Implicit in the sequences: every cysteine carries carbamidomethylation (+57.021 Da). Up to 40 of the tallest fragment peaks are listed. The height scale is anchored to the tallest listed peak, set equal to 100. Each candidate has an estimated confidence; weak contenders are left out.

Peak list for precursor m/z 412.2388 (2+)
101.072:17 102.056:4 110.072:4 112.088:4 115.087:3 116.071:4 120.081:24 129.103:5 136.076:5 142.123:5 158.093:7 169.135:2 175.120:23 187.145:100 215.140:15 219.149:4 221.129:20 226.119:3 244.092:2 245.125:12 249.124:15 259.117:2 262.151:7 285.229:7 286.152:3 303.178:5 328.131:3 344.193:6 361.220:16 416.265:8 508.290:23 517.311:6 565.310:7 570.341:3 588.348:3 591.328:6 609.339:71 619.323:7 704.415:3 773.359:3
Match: TLTFVSR
Chance of being right: 99%
Formula: C37H62N10O11
Calculated monoisotopic mass: 822.4600 Da
Matched intensity: 75%
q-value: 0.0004
Source protein: Methionine--tRNA ligase (metG, A0AA87NRE7)
Residues: 398-404
Measured neutral mass: 822.463 Da
Peak assignments:
175.120,y1 +R
262.151,y2 +S
361.220,y3 +V
508.290,y4 +F
609.339,y5 +T
215.140,b2 +TL
158.093,y1-NH3
245.125,y2-NH3
344.193,y3-NH3
591.328,y5-H2O
704.415,y6-H2O
187.145,a2
221.129,internal TF-CO
249.124,internal TF
112.088,R-NH3 immonium
120.081,F immonium

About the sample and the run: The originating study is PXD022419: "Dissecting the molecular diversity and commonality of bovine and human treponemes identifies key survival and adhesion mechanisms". Conditions of this sample: organism: Treponema sp. T19; material: cell pellet. The digestion used trypsin. What were the spectra measured on? Q Exactive.